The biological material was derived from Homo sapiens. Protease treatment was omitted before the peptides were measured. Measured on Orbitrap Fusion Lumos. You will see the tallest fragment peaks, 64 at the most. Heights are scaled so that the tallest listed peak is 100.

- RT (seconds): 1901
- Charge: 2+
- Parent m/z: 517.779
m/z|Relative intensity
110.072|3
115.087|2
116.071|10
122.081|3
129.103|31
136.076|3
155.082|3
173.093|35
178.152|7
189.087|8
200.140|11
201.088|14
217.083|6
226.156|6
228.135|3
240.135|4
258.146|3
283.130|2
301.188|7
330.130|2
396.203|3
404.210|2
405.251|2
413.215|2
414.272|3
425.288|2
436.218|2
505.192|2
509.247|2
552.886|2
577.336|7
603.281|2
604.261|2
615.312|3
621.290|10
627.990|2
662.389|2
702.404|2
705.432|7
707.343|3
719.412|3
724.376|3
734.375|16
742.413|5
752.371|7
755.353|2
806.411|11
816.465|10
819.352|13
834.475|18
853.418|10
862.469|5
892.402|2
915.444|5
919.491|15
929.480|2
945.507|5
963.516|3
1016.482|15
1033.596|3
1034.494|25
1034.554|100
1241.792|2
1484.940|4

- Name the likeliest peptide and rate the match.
  1. AEEKYIKGP [0.99]

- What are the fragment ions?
  m/z 116.071: y1
m/z 136.076: Imm-Y
m/z 155.082: y2-H2O
m/z 173.093: y2
m/z 201.088: b2
m/z 301.188: y3
m/z 330.130: b3
m/z 405.251: int. KYI
m/z 414.272: y4
m/z 577.336: y5
m/z 603.281: b5-H2O
m/z 604.261: b5-NH3
m/z 621.290: b5
m/z 705.432: y6
m/z 734.375: b6
m/z 816.465: y7-H2O
m/z 834.475: y7
m/z 862.469: b7
m/z 919.491: b8
m/z 945.507: y8-H2O
m/z 963.516: y8
m/z 1034.554: parent